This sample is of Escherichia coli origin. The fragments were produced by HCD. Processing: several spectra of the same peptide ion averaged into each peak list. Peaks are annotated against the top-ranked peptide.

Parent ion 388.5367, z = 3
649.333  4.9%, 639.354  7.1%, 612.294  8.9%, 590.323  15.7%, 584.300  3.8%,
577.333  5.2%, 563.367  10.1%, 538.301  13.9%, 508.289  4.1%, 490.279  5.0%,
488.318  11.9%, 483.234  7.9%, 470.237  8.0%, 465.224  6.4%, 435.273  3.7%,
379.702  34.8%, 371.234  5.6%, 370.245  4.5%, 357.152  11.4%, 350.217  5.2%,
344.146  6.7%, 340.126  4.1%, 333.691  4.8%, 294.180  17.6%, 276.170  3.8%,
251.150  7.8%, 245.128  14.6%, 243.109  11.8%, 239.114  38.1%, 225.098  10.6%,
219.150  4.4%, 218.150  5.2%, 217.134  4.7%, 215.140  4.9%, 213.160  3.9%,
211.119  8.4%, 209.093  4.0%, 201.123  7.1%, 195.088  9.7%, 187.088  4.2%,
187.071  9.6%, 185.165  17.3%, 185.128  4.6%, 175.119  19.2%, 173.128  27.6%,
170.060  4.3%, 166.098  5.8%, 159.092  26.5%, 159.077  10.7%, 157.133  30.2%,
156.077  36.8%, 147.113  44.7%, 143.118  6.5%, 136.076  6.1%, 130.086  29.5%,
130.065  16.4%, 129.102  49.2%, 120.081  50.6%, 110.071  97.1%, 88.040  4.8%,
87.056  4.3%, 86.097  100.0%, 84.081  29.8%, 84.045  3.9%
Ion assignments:
- 86.097: imm L/I
- 87.056: imm N
- 110.071: imm H
- 156.077: y1+
- 159.092: imm W
- 185.165: a2+
- 213.160: b2+
- 225.098: y2-H2O+
- 243.109: y2+
- 340.126: y3-NH3+
- 350.217: b3+
- 357.152: y3+
- 470.237: y4+
- 490.279: b5-H2O+
- 508.289: b5+
Matches:
* VLHSAWLNSH (prob. 0.99)
Calculated monoisotopic mass: 1162.5883 Da | Explained intensity: 35% | From protein: Magnesium-transporting ATPase, P-type 1 (mgtA, P0ABB8) | Location: 399-408 | Organism: Escherichia coli | Order not fixed by the main ion series: V1-L2, S4-A5